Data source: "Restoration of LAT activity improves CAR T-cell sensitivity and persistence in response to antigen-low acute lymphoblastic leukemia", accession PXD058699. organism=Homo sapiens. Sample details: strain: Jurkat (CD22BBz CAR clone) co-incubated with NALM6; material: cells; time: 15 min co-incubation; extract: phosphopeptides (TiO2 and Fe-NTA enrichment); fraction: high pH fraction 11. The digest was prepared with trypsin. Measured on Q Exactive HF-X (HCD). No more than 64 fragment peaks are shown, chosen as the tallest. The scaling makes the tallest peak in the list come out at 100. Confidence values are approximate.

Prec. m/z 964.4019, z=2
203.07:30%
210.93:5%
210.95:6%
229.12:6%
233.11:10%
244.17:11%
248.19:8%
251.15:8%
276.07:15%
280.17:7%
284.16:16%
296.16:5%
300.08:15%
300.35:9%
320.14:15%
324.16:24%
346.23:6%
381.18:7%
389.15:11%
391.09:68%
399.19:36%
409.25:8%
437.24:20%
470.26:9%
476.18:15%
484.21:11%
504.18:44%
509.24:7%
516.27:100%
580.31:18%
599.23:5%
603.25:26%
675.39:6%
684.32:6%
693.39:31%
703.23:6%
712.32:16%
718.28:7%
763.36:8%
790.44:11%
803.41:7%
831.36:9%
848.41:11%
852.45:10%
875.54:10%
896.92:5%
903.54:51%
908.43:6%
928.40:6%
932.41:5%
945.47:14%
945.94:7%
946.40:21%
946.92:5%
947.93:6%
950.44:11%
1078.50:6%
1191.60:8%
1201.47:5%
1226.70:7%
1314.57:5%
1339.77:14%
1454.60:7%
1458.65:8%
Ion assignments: 233.11 = y2+ +DV | 320.14 = y3+ +S | 516.27 = y5+ +PV | 276.07 = b2+ +DC(+57.02) | 391.09 = b3+ +D | 504.18 = b4+ +L | 603.25 = b5+ +V | 718.28 = b6+ +D | 831.36 = b7+ +L | 1201.47 = b11-H3PO4+ | 1314.57 = b12-H3PO4+ | 476.18 = a4+ | 284.16 = internal-PVS | 389.15 = internal-C(+57.02)DL | 399.19 = internal-PVSD
Candidate: DC(+57.02)DLVDLDDAS(+79.97)LPVSDV, probability 99%
Mods: carbamidomethylation on C2 and phosphorylation on S11
Monoisotopic mass: 1926.7806 Da
Mass error: +4.5 ppm
Share of listed intensity explained: 42%
Cleavages seen: 9 of 16
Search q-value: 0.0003
Organism: Homo sapiens